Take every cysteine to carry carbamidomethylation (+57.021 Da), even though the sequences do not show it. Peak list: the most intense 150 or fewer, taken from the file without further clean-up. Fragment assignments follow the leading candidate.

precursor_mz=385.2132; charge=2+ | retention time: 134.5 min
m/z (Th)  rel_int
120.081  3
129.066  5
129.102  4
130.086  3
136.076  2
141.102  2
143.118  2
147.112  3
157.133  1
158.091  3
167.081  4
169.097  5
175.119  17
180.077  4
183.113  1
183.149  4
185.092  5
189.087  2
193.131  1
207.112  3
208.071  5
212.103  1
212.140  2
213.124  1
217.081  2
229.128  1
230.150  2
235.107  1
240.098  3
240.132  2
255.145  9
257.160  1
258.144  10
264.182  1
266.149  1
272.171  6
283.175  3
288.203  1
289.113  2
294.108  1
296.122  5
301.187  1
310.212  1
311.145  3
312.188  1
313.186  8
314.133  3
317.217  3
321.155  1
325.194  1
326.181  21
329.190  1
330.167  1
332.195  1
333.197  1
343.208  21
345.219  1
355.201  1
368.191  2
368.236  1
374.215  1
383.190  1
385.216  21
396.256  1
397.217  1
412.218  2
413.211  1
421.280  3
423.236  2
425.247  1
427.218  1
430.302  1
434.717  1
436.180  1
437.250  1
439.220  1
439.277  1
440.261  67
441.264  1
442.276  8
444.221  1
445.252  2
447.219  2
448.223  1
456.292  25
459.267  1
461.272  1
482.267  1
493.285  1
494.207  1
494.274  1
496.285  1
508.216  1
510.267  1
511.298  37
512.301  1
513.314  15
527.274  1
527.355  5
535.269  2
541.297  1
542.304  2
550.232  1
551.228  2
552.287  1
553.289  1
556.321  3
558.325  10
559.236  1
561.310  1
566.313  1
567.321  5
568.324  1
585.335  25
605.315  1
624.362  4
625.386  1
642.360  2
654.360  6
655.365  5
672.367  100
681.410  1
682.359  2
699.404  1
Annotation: 175.119 y1 +R, 343.208 y3 +PA, 456.292 y4 +L, 585.335 y5 +E, 672.367 y6 +S, 185.092 b2 +PS, 314.133 b3 +E, 427.218 b4 +L, 158.091 y1-17, 229.128 y2-17, 326.181 y3-17, 567.321 y5-18, 654.360 y6-18, 167.081 b2-18, 296.122 b3-18, 385.216 precursor^2, 141.102 int(PA-28), 169.097 int(PA), 189.087 int(SE-28), 217.081 int(SE), 330.167 int(SEL), 568.324 y5-18 iso1, 655.365 y6-18 iso1
Top candidate: PSELPAR (prob. 0.98)
Chemical formula: C33H56N10O11
Monoisotopic mass: 768.4130 Da
Matched intensity: 47%
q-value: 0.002
Order not shown by the fragments: P5-A6

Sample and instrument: The sample was obtained from Schaalia odontolytica. Sample details: material: cell wall; medium: brain heart infusion (BHI) broth; time: 24 h growth; extract: mutanolysin-released cell wall proteins. Digestion was done with trypsin. The spectra were recorded on Orbitrap Fusion.